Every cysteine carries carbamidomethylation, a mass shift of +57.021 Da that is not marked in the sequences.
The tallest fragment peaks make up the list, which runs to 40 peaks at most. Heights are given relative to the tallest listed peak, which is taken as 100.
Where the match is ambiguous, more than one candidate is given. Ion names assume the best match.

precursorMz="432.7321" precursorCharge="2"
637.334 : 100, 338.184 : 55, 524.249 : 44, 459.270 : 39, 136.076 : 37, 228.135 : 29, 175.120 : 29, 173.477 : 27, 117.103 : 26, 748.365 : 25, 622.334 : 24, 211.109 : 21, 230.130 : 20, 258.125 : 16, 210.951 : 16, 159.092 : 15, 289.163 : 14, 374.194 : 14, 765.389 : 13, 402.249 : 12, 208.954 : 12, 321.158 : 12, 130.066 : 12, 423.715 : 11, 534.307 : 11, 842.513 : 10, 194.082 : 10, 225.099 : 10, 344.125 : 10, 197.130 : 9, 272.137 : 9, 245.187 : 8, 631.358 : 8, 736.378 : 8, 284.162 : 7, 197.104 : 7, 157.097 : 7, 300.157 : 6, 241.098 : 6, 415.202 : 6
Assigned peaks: Y immonium = 136.076 | y(1) = 175.120 | b(2)-NH3 = 211.109 | b(2) = 228.135 | internal LGE = 300.157 | y(2)-NH3 = 321.158 | y(2) = 338.184 | y(6)-H2O++ = 374.194 | y(4) = 524.249 | y(5) = 637.334 | y(6)-NH3 = 748.365 | y(6) = 765.389
What it could be:
- VQLGEYR, very high, 99%
Modifications: none | Theoretical neutral mass: 863.4501 Da | Explained intensity: 51% | Bonds covered: 5 of 6 | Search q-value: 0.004 | Source protein: Pyruvate carboxylase (DVU_1834, Q72B06) | Location: 480-486 | Taxon: Nitratidesulfovibrio vulgaris | Measured neutral mass: 863.450 Da | Specificity: one end was not made by the enzyme | Residues the ladder does not order: G4-E5

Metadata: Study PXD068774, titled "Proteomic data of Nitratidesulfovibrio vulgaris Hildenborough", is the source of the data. The sample comes from Nitratidesulfovibrio vulgaris str. Hildenborough. Experimental condition: strain: Hildenborough DSM 644; material: whole cell pellet; treatment: no sulfamethoxazole; dose: 0 µM; medium: hydrogen, acetate, sulfate; time: day 31, late stationary phase; extract: tryptic digest of crude extract. For digestion, trypsin was used. Precursors were fragmented using HCD; instrument: Orbitrap Fusion.